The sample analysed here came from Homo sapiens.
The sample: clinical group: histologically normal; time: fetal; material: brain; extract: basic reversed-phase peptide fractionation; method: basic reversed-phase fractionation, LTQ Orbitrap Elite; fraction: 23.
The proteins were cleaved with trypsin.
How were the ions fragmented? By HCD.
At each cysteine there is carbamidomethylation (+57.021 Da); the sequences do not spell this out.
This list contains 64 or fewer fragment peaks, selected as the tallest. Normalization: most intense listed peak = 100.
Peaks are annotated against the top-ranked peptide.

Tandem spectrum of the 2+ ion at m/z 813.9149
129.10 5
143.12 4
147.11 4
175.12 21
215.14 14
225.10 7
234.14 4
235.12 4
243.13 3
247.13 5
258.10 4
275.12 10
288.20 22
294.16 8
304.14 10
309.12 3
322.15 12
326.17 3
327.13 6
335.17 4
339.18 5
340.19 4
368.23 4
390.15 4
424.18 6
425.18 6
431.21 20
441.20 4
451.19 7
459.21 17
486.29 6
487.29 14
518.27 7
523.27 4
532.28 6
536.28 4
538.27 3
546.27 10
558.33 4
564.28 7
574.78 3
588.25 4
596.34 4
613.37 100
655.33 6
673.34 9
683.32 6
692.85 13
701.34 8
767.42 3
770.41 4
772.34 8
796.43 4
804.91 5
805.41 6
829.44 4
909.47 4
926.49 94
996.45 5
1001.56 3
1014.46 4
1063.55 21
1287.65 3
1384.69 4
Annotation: 175.12 y1 +R | 288.20 y2 +L | 613.37 y5 +PVE | 829.44 y7 +TD | 926.49 y8 +P | 1063.55 y9 +H | 532.28 y9 2+ | 1287.65 y11 +SH | 1384.69 y12 +P | 692.85 y12 2+ | 243.13 b2 +EI | 340.19 b3 +P | 564.28 b5 +SH | 701.34 b6 +H | 1014.46 b9 +PTD | 596.34 y5-NH3 | 909.47 y8-NH3 | 523.27 y9-H2O 2+ | 546.27 b5-H2O | 683.32 b6-H2O | 996.45 b9-H2O | 215.14 a2 | 536.28 a5 | 673.34 a6 | 804.91 parent-H2O 2+ | 225.10 int(SH) | 235.12 int(HP) | 247.13 int(HH-CO) | 275.12 int(HH) | 304.14 int(PSH-H2O) | 322.15 int(PSH) | 326.17 int(PVE) | 441.20 int(DPVE) | 451.19 int(HPTD) | 459.21 int(PSHH) | 805.41 parent-H2O 2+ isotope
Sequence: EIPSHHPTDPVELR - 99%
Mods: none
Chemical formula: C71H111N21O23
Precursor mass error: -0.6 ppm
Matched intensity: 75%
Measured neutral mass: 1625.815 Da